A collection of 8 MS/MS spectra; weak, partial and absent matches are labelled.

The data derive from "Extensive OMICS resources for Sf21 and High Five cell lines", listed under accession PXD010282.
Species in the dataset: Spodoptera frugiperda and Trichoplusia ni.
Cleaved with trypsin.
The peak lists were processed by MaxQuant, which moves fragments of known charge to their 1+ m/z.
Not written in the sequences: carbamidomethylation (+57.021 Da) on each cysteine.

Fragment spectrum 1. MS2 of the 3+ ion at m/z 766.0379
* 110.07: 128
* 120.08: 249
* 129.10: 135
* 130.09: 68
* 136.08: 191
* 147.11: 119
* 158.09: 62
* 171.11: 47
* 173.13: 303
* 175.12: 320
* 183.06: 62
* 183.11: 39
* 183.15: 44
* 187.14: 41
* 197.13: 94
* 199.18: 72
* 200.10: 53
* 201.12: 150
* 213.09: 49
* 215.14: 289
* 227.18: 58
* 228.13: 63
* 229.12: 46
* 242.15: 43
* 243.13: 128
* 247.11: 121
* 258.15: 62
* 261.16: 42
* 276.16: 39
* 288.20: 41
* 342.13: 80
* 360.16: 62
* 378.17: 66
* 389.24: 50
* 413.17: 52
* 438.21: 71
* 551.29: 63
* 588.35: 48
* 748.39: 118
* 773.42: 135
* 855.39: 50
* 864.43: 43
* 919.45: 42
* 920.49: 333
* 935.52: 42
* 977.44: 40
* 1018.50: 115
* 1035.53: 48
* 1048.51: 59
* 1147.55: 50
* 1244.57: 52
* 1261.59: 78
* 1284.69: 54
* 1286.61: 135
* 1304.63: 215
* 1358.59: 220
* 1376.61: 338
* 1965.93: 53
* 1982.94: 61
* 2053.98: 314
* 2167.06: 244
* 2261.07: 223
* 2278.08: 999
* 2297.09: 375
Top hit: unassigned

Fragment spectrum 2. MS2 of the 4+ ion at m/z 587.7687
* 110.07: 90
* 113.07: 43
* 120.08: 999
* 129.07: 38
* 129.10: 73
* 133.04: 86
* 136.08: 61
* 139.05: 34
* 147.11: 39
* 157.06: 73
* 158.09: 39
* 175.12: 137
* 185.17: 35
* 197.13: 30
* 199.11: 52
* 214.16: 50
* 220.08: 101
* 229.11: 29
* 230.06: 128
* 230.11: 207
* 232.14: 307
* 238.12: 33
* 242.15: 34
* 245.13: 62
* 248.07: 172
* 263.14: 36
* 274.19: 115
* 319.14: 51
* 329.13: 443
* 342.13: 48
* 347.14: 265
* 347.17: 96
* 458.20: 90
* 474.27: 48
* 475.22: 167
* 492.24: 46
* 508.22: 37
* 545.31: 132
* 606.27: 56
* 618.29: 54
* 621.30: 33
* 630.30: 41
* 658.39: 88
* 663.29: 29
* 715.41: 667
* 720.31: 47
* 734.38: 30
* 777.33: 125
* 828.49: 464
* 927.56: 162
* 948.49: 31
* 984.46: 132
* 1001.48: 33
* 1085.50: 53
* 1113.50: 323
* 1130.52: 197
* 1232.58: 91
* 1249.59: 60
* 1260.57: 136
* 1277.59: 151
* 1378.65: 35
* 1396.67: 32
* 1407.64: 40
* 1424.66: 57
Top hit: QILHQHEDEFFFGGGMQN(deam)GR (confidence 99%)
Mods: deamidation on N18 | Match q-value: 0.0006
Peak annotations:
* 110.07: 90 [H immonium]
* 113.07: 43 [none]
* 120.08: 999 [F immonium]
* 129.07: 38 [none]
* 129.10: 73 [none]
* 133.04: 86 [none]
* 136.08: 61 [none]
* 139.05: 34 [none]
* 147.11: 39 [none]
* 157.06: 73 [none]
* 158.09: 39 [y1-NH3+]
* 175.12: 137 [y1+]
* 185.17: 35 [none]
* 197.13: 30 [none]
* 199.11: 52 [none]
* 214.16: 50 [a2+]
* 220.08: 101 [none]
* 229.11: 29 [none]
* 230.06: 128 [none]
* 230.11: 207 [none]
* 232.14: 307 [y2+]
* 238.12: 33 [y4++]
* 242.15: 34 [b2+]
* 245.13: 62 [none]
* 248.07: 172 [none]
* 263.14: 36 [none]
* 274.19: 115 [none]
* 319.14: 51 [internal-FGGG]
* 329.13: 443 [none]
* 342.13: 48 [none]
* 347.14: 265 [none]
* 347.17: 96 [y3+]
* 458.20: 90 [y4-NH3+]
* 474.27: 48 [none]
* 475.22: 167 [y4+]
* 492.24: 46 [b8-H2O++]
* 508.22: 37 [none]
* 545.31: 132 [none]
* 606.27: 56 [y5+]
* 618.29: 54 [none]
* 621.30: 33 [none]
* 630.30: 41 [b10-H2O++]
* 658.39: 88 [none]
* 663.29: 29 [y6+]
* 715.41: 667 [none]
* 720.31: 47 [y7+]
* 734.38: 30 [none]
* 777.33: 125 [y8+]
* 828.49: 464 [none]
* 927.56: 162 [none]
* 948.49: 31 [none]
* 984.46: 132 [b8-NH3+]
* 1001.48: 33 [b8+]
* 1085.50: 53 [none]
* 1113.50: 323 [b9-NH3+]
* 1130.52: 197 [b9+]
* 1232.58: 91 [none]
* 1249.59: 60 [a10+]
* 1260.57: 136 [b10-NH3+]
* 1277.59: 151 [b10+]
* 1378.65: 35 [none]
* 1396.67: 32 [a11+]
* 1407.64: 40 [b11-NH3+]
* 1424.66: 57 [b11+]

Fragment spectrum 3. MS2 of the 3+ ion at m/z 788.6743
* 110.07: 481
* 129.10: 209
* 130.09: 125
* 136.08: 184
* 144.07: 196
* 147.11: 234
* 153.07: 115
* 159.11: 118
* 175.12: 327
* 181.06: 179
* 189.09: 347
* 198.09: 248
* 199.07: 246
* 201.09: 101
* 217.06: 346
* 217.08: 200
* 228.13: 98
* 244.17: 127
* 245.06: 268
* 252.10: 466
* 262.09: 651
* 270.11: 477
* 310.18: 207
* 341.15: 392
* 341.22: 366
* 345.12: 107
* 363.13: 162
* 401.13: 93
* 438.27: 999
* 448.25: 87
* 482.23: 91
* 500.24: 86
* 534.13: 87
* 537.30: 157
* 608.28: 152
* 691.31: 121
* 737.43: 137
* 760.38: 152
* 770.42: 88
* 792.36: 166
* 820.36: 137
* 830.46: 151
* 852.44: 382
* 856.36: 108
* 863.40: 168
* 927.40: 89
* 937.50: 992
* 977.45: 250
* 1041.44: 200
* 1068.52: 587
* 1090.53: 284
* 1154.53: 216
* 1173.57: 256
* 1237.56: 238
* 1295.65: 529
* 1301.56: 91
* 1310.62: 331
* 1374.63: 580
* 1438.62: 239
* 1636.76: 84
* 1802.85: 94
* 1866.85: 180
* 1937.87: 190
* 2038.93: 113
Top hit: M(ox)NTATEYVHMLNATM(diox)CATTR (confidence 25%); or M(ox)NTATEYVHM(diox)LNATMCATTR (confidence 10%)
Peak annotations for the first candidate:
* 110.07: 481 [H immonium]
* 129.10: 209 [none]
* 130.09: 125 [none]
* 136.08: 184 [Y immonium]
* 144.07: 196 [none]
* 147.11: 234 [none]
* 153.07: 115 [none]
* 159.11: 118 [none]
* 175.12: 327 [y1+]
* 181.06: 179 [none]
* 189.09: 347 [none]
* 198.09: 248 [b2-CH4SO+]
* 199.07: 246 [none]
* 201.09: 101 [none]
* 217.06: 346 [none]
* 217.08: 200 [none]
* 228.13: 98 [none]
* 244.17: 127 [none]
* 245.06: 268 [b2-NH3+]
* 252.10: 466 [none]
* 262.09: 651 [b2+]
* 270.11: 477 [none]
* 310.18: 207 [none]
* 341.15: 392 [none]
* 341.22: 366 [none]
* 345.12: 107 [b3-H2O+]
* 363.13: 162 [b3+]
* 401.13: 93 [none]
* 438.27: 999 [none]
* 448.25: 87 [y4+]
* 482.23: 91 [none]
* 500.24: 86 [none]
* 534.13: 87 [none]
* 537.30: 157 [none]
* 608.28: 152 [y5+]
* 691.31: 121 [none]
* 737.43: 137 [none]
* 760.38: 152 [none]
* 770.42: 88 [none]
* 792.36: 166 [none]
* 820.36: 137 [none]
* 830.46: 151 [none]
* 852.44: 382 [none]
* 856.36: 108 [none]
* 863.40: 168 [none]
* 927.40: 89 [none]
* 937.50: 992 [none]
* 977.45: 250 [none]
* 1041.44: 200 [none]
* 1068.52: 587 [none]
* 1090.53: 284 [none]
* 1154.53: 216 [none]
* 1173.57: 256 [none]
* 1237.56: 238 [none]
* 1295.65: 529 [none]
* 1301.56: 91 [y11+]
* 1310.62: 331 [none]
* 1374.63: 580 [none]
* 1438.62: 239 [y12+]
* 1636.76: 84 [none]
* 1802.85: 94 [none]
* 1866.85: 180 [none]
* 1937.87: 190 [none]
* 2038.93: 113 [none]

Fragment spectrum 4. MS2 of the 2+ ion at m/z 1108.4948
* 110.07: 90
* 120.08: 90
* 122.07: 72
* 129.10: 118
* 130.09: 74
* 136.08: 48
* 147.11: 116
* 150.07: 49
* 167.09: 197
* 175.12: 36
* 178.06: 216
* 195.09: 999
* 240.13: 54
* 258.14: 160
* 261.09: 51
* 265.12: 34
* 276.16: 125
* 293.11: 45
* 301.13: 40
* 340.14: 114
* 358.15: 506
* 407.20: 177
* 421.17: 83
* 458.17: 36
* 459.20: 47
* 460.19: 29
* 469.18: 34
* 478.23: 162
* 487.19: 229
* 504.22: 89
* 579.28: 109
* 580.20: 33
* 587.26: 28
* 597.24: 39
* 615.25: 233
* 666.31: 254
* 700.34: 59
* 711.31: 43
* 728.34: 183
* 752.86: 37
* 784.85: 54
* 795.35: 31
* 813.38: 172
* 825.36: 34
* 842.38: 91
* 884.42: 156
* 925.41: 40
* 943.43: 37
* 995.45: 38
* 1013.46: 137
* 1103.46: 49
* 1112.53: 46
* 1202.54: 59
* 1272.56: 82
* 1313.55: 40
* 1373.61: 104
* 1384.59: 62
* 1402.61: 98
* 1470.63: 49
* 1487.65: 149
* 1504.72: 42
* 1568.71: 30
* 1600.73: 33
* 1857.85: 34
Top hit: GHYEQLNTCVEAFSTAMEK isolated at M+1 (confidence 99%)
Mods: only the fixed ones | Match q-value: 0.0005
Peak annotations:
* 110.07: 90 [H immonium]
* 120.08: 90 [F immonium]
* 122.07: 72 [none]
* 129.10: 118 [y1-H2O+]
* 130.09: 74 [y1-NH3+]
* 136.08: 48 [Y immonium]
* 147.11: 116 [y1+]
* 150.07: 49 [none]
* 167.09: 197 [a2+]
* 175.12: 36 [none]
* 178.06: 216 [none]
* 195.09: 999 [b2+]
* 240.13: 54 [none]
* 258.14: 160 [y2-H2O+]
* 261.09: 51 [internal-ME]
* 265.12: 34 [internal-YE-CO]
* 276.16: 125 [y2+]
* 293.11: 45 [internal-YE]
* 301.13: 40 [internal-HY]
* 340.14: 114 [b3-H2O+]
* 358.15: 506 [b3+]
* 407.20: 177 [y3+]
* 421.17: 83 [internal-YEQ]
* 458.17: 36 [none]
* 459.20: 47 [a4+]
* 460.19: 29 [internal-CVEA]
* 469.18: 34 [b4-H2O+]
* 478.23: 162 [y4+]
* 487.19: 229 [b4+]
* 504.22: 89 [none]
* 579.28: 109 [y5+]
* 580.20: 33 [none]
* 587.26: 28 [a5+]
* 597.24: 39 [b5-H2O+]
* 615.25: 233 [b5+]
* 666.31: 254 [y6+]
* 700.34: 59 [a6+]
* 711.31: 43 [b6-NH3+]
* 728.34: 183 [b6+]
* 752.86: 37 [none]
* 784.85: 54 [none]
* 795.35: 31 [none]
* 813.38: 172 [y7+]
* 825.36: 34 [b7-NH3+]
* 842.38: 91 [b7+]
* 884.42: 156 [y8+]
* 925.41: 40 [b8-H2O+]
* 943.43: 37 [b8+]
* 995.45: 38 [y9-H2O+]
* 1013.46: 137 [y9+]
* 1103.46: 49 [b9+]
* 1112.53: 46 [y10+]
* 1202.54: 59 [b10+]
* 1272.56: 82 [y11+]
* 1313.55: 40 [b11-H2O+]
* 1373.61: 104 [y12+]
* 1384.59: 62 [b12-H2O+]
* 1402.61: 98 [b12+]
* 1470.63: 49 [y13-NH3+]
* 1487.65: 149 [y13+]
* 1504.72: 42 [none]
* 1568.71: 30 [none]
* 1600.73: 33 [y14+]
* 1857.85: 34 [y16+]

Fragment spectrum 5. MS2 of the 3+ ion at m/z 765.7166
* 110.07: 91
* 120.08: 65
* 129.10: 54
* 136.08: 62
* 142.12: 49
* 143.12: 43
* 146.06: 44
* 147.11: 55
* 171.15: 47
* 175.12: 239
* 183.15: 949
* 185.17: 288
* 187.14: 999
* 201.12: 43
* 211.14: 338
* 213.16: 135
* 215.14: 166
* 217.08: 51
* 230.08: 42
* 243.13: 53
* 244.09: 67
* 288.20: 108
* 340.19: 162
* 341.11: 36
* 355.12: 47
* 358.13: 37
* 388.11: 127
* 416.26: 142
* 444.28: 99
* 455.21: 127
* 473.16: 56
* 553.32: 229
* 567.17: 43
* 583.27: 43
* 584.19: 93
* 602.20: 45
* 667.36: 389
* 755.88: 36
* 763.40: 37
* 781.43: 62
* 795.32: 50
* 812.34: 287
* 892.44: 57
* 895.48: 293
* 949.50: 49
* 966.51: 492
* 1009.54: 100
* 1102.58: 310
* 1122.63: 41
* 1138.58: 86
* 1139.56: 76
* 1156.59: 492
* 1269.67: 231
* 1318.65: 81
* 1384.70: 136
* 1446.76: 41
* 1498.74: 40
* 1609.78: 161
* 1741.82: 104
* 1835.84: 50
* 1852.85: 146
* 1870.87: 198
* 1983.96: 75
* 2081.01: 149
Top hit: TIPIEDQNDIW(kyn)AEVNHQLR (confidence 90%)
Mods: oxidation to kynurenine on W11 | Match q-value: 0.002
Peak annotations:
* 110.07: 91 [H immonium]
* 120.08: 65 [none]
* 129.10: 54 [none]
* 136.08: 62 [none]
* 142.12: 49 [none]
* 143.12: 43 [none]
* 146.06: 44 [none]
* 147.11: 55 [none]
* 171.15: 47 [none]
* 175.12: 239 [y1+]
* 183.15: 949 [internal-IP-CO]
* 185.17: 288 [none]
* 187.14: 999 [a2+]
* 201.12: 43 [none]
* 211.14: 338 [internal-IP]
* 213.16: 135 [none]
* 215.14: 166 [b2+]
* 217.08: 51 [none]
* 230.08: 42 [internal-ND]
* 243.13: 53 [internal-IE]
* 244.09: 67 [internal-DQ]
* 288.20: 108 [y2+]
* 340.19: 162 [internal-PIE]
* 341.11: 36 [none]
* 355.12: 47 [none]
* 358.13: 37 [none]
* 388.11: 127 [none]
* 416.26: 142 [y3+]
* 444.28: 99 [none]
* 455.21: 127 [internal-PIED]
* 473.16: 56 [internal-DQND]
* 553.32: 229 [y4+]
* 567.17: 43 [none]
* 583.27: 43 [internal-PIEDQ]
* 584.19: 93 [none]
* 602.20: 45 [none]
* 667.36: 389 [y5+]
* 755.88: 36 [none]
* 763.40: 37 [none]
* 781.43: 62 [none]
* 795.32: 50 [none]
* 812.34: 287 [none]
* 892.44: 57 [none]
* 895.48: 293 [y7+]
* 949.50: 49 [none]
* 966.51: 492 [y8+]
* 1009.54: 100 [none]
* 1102.58: 310 [none]
* 1122.63: 41 [none]
* 1138.58: 86 [y9-H2O+]
* 1139.56: 76 [b10+]
* 1156.59: 492 [y9+]
* 1269.67: 231 [y10+]
* 1318.65: 81 [none]
* 1384.70: 136 [y11+]
* 1446.76: 41 [none]
* 1498.74: 40 [y12+]
* 1609.78: 161 [y13-NH3+]
* 1741.82: 104 [y14+]
* 1835.84: 50 [none]
* 1852.85: 146 [y15-H2O+]
* 1870.87: 198 [y15+]
* 1983.96: 75 [y16+]
* 2081.01: 149 [y17+]

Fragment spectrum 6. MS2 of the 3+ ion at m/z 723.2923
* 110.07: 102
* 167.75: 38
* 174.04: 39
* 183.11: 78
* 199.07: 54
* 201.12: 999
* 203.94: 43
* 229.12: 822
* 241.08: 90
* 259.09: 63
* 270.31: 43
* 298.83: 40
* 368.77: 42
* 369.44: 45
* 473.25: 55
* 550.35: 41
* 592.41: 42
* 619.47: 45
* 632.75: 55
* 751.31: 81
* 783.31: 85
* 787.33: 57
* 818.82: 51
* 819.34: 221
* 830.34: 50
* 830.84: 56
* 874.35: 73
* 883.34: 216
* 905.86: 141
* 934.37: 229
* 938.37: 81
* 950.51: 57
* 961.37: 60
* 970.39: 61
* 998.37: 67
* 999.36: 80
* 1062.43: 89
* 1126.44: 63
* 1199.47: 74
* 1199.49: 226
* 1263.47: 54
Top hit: VEESSASSQHQN(deam)GCEM(ox)NTR (confidence 90%)
Mods: deamidation on N12 and oxidation on M16 | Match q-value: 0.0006 | Taxon: Spodoptera frugiperda
Peak annotations:
* 110.07: 102 [H immonium]
* 167.75: 38 [none]
* 174.04: 39 [none]
* 183.11: 78 [none]
* 199.07: 54 [none]
* 201.12: 999 [a2+]
* 203.94: 43 [none]
* 229.12: 822 [b2+]
* 241.08: 90 [internal-EE-H2O]
* 259.09: 63 [internal-EE]
* 270.31: 43 [none]
* 298.83: 40 [none]
* 368.77: 42 [none]
* 369.44: 45 [none]
* 473.25: 55 [y4-CH4SO+]
* 550.35: 41 [none]
* 592.41: 42 [none]
* 619.47: 45 [none]
* 632.75: 55 [none]
* 751.31: 81 [y13-CH4SO++]
* 783.31: 85 [y13++]
* 787.33: 57 [none]
* 818.82: 51 [y14++]
* 819.34: 221 [y7-CH4SO+]
* 830.34: 50 [none]
* 830.84: 56 [none]
* 874.35: 73 [none]
* 883.34: 216 [y7+]
* 905.86: 141 [y16++]
* 934.37: 229 [y8-CH4SO+]
* 938.37: 81 [y17-CH4SO++]
* 950.51: 57 [none]
* 961.37: 60 [y17-H2O++]
* 970.39: 61 [y17++]
* 998.37: 67 [y8+]
* 999.36: 80 [none]
* 1062.43: 89 [y9-CH4SO+]
* 1126.44: 63 [y9+]
* 1199.47: 74 [none]
* 1199.49: 226 [y10-CH4SO+]
* 1263.47: 54 [y10+]

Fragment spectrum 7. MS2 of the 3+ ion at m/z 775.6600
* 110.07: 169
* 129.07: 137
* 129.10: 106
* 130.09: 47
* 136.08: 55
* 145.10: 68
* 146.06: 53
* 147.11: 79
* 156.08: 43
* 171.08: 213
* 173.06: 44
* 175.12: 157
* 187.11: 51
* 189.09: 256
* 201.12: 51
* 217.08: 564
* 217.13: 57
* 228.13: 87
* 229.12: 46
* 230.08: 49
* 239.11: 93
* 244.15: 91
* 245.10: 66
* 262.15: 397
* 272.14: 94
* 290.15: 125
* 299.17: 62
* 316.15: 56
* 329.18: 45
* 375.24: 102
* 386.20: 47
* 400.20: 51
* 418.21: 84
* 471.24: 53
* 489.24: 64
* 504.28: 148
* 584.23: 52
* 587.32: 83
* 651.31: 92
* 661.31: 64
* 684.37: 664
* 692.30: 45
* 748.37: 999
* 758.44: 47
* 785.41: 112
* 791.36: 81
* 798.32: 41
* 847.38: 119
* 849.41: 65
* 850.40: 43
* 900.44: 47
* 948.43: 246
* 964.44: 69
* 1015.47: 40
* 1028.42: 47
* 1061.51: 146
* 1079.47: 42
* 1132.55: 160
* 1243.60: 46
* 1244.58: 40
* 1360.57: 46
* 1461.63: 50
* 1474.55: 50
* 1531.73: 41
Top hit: TDVEDTHTETDDDTPM(ox)ELSR isolated at M+2 (confidence 99%)
Mods: oxidation on M16 | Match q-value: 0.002
Peak annotations:
* 110.07: 169 [H immonium]
* 129.07: 137 [none]
* 129.10: 106 [none]
* 130.09: 47 [none]
* 136.08: 55 [none]
* 145.10: 68 [none]
* 146.06: 53 [none]
* 147.11: 79 [none]
* 156.08: 43 [none]
* 171.08: 213 [none]
* 173.06: 44 [none]
* 175.12: 157 [y1+]
* 187.11: 51 [none]
* 189.09: 256 [a2+]
* 201.12: 51 [internal-LS]
* 217.08: 564 [b2+]
* 217.13: 57 [none]
* 228.13: 87 [none]
* 229.12: 46 [internal-VE]
* 230.08: 49 [none]
* 239.11: 93 [internal-TH]
* 244.15: 91 [none]
* 245.10: 66 [internal-PM(ox)]
* 262.15: 397 [y2+]
* 272.14: 94 [none]
* 290.15: 125 [none]
* 299.17: 62 [none]
* 316.15: 56 [b3+]
* 329.18: 45 [none]
* 375.24: 102 [y3+]
* 386.20: 47 [none]
* 400.20: 51 [none]
* 418.21: 84 [none]
* 471.24: 53 [none]
* 489.24: 64 [none]
* 504.28: 148 [y4+]
* 584.23: 52 [none]
* 587.32: 83 [y5-CH4SO+]
* 651.31: 92 [y5+]
* 661.31: 64 [none]
* 684.37: 664 [y6-CH4SO+]
* 692.30: 45 [none]
* 748.37: 999 [y6+]
* 758.44: 47 [none]
* 785.41: 112 [y7-CH4SO+]
* 791.36: 81 [none]
* 798.32: 41 [b7+]
* 847.38: 119 [none]
* 849.41: 65 [y7+]
* 850.40: 43 [none]
* 900.44: 47 [y8-CH4SO+]
* 948.43: 246 [none]
* 964.44: 69 [y8+]
* 1015.47: 40 [y9-CH4SO+]
* 1028.42: 47 [b9+]
* 1061.51: 146 [none]
* 1079.47: 42 [y9+]
* 1132.55: 160 [none]
* 1243.60: 46 [none]
* 1244.58: 40 [none]
* 1360.57: 46 [none]
* 1461.63: 50 [y13-CH4SO+]
* 1474.55: 50 [b13+]
* 1531.73: 41 [none]

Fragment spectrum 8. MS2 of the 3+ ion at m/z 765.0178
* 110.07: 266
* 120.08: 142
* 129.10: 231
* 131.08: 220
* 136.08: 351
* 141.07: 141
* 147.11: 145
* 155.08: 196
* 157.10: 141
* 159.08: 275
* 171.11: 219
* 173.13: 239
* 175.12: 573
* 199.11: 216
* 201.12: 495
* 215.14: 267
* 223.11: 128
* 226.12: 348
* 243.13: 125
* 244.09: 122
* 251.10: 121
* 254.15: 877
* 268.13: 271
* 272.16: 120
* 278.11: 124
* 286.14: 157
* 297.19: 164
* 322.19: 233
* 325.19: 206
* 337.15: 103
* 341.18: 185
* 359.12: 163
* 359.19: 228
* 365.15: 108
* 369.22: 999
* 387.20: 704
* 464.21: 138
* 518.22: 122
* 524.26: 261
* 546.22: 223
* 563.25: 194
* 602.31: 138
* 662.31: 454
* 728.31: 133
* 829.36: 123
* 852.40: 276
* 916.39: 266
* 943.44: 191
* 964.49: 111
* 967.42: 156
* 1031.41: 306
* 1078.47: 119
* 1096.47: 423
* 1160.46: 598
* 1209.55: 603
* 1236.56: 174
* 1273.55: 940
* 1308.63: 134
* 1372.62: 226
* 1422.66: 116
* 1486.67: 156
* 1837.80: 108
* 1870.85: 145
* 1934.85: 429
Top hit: GTISPTSYNVIEDSTGM(ox)HPDR (confidence 99%)
Mods: oxidation on M17 | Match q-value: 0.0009 | Taxon: Spodoptera frugiperda
Peak annotations:
* 110.07: 266 [H immonium]
* 120.08: 142 [none]
* 129.10: 231 [none]
* 131.08: 220 [a2+]
* 136.08: 351 [Y immonium]
* 141.07: 141 [b2-H2O+]
* 147.11: 145 [none]
* 155.08: 196 [none]
* 157.10: 141 [none]
* 159.08: 275 [b2+]
* 171.11: 219 [internal-PT-CO]
* 173.13: 239 [internal-IS-CO]
* 175.12: 573 [y1+]
* 199.11: 216 [internal-PT]
* 201.12: 495 [internal-IS]
* 215.14: 267 [internal-TI]
* 223.11: 128 [internal-SY-CO]
* 226.12: 348 [none]
* 243.13: 125 [internal-IE]
* 244.09: 122 [none]
* 251.10: 121 [internal-SY]
* 254.15: 877 [b3-H2O+]
* 268.13: 271 [internal-SPT-H2O]
* 272.16: 120 [b3+]
* 278.11: 124 [internal-YN]
* 286.14: 157 [internal-SPT]
* 297.19: 164 [none]
* 322.19: 233 [none]
* 325.19: 206 [none]
* 337.15: 103 [none]
* 341.18: 185 [b4-H2O+]
* 359.12: 163 [none]
* 359.19: 228 [b4+]
* 365.15: 108 [internal-SYN]
* 369.22: 999 [none]
* 387.20: 704 [y3+]
* 464.21: 138 [internal-SYNV]
* 518.22: 122 [none]
* 524.26: 261 [y4+]
* 546.22: 223 [none]
* 563.25: 194 [internal-PTSYN]
* 602.31: 138 [none]
* 662.31: 454 [internal-PTSYNV]
* 728.31: 133 [y6+]
* 829.36: 123 [y7+]
* 852.40: 276 [y8-CH4SO+]
* 916.39: 266 [y8+]
* 943.44: 191 [none]
* 964.49: 111 [none]
* 967.42: 156 [y9-CH4SO+]
* 1031.41: 306 [y9+]
* 1078.47: 119 [none]
* 1096.47: 423 [y10-CH4SO+]
* 1160.46: 598 [y10+]
* 1209.55: 603 [y11-CH4SO+]
* 1236.56: 174 [none]
* 1273.55: 940 [y11+]
* 1308.63: 134 [none]
* 1372.62: 226 [y12+]
* 1422.66: 116 [y13-CH4SO+]
* 1486.67: 156 [y13+]
* 1837.80: 108 [y16+]
* 1870.85: 145 [y17-CH4SO+]
* 1934.85: 429 [y17+]